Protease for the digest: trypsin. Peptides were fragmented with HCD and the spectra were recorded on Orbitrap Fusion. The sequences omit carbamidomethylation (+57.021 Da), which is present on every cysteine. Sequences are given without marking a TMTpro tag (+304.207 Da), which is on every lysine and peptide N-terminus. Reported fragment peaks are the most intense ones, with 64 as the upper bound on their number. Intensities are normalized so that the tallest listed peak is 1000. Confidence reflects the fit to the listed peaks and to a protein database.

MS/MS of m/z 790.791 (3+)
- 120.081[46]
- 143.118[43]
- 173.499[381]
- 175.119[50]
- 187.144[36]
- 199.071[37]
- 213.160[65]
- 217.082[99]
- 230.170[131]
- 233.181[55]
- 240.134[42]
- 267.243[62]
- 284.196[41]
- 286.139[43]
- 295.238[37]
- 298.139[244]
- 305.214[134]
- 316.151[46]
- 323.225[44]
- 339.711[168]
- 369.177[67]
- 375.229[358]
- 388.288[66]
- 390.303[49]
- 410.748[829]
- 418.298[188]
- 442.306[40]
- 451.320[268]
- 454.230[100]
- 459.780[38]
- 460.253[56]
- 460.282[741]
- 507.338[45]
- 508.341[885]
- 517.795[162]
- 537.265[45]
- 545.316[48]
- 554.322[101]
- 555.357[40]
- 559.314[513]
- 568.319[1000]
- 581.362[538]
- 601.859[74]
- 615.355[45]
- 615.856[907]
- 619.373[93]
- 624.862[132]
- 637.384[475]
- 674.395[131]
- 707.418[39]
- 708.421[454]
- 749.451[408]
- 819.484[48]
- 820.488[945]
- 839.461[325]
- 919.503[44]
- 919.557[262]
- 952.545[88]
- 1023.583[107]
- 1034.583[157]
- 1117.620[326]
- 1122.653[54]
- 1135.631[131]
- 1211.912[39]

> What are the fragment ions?
y1 at 451.32 | y2 at 508.34 | y3 at 637.38 | y4 at 708.42 | y5 at 839.46 | y6 at 952.55 | y7 at 1023.58 | y8 at 1122.65 | b1 at 418.30 | b2 at 581.36 | b4 at 749.45 | b5 at 820.49 | b6 at 919.56 | b7 at 1034.58 | b8 at 1135.63 | y3-H2O at 619.37 | b8-H2O at 1117.62 | a1 at 390.30 | internal-DT-H2O at 199.07 | internal-IV at 213.16 | internal-DT at 217.08 | internal-PAA at 240.13 | internal-IVA at 284.20 | internal-AVD at 286.14 | internal-VDT-H2O at 298.14 | internal-VDT at 316.15 | internal-PAAVD at 454.23 | tag ion at 305.21

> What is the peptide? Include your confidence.
* LYPAAVDTIVAIMAEGK, 0.99

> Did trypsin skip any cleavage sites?
No missed cleavages.

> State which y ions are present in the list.
y1, y2, y3, y4, y5, y6, y7 and y8.